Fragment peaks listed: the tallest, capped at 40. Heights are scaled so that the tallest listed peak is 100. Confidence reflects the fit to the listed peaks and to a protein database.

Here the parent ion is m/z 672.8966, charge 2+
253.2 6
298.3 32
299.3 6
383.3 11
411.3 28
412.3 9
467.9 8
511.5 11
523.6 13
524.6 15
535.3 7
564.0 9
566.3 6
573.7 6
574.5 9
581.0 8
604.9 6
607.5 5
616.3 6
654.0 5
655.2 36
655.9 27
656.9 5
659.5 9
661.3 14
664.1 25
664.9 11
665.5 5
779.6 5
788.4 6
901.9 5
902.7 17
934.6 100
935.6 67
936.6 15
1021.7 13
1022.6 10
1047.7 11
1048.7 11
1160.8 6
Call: ALLLPTAVFSANK (90%)
Modified residues: none; Molecular formula: C63H105N15O17; Monoisotopic mass: 1343.7813 Da; Source protein: Protein arginine N-methyltransferase (CHLRE_03g176550v5, A0A2K3DXG2)
Labelled peaks:
253.2 6 none
298.3 32 b3
299.3 6 none
383.3 11 a4
411.3 28 b4
412.3 9 b4 isotope
467.9 8 y9²⁺
511.5 11 none
523.6 13 none
524.6 15 y10²⁺
535.3 7 none
564.0 9 none
566.3 6 y5
573.7 6 none
574.5 9 none
581.0 8 y11²⁺
604.9 6 none
607.5 5 none
616.3 6 none
654.0 5 none
655.2 36 none
655.9 27 none
656.9 5 none
659.5 9 none
661.3 14 none
664.1 25 precursor-H2O²⁺
664.9 11 none
665.5 5 y6
779.6 5 b8
788.4 6 none
901.9 5 none
902.7 17 none
934.6 100 y9
935.6 67 y9 isotope
936.6 15 none
1021.7 13 none
1022.6 10 none
1047.7 11 y10
1048.7 11 none
1160.8 6 y11

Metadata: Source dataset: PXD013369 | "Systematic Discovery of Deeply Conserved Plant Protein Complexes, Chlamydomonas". Organism(s): Chlamydomonas reinhardtii. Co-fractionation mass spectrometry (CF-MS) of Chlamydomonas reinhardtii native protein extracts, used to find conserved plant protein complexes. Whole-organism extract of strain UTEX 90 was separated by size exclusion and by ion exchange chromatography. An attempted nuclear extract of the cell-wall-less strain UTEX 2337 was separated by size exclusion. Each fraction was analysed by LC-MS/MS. Conditions of this sample: run type: fraction series; strain: UTEX 2337 (cell wall-less); material: whole cells; extract: nuclear extract (CelLytic PN kit); method: size exclusion fractionation (BioSep-SEC-s4000), Orbitrap Fusion; fraction: 27. Peptides were produced with trypsin as the protease. Fragment tolerance: 0.5 m/z.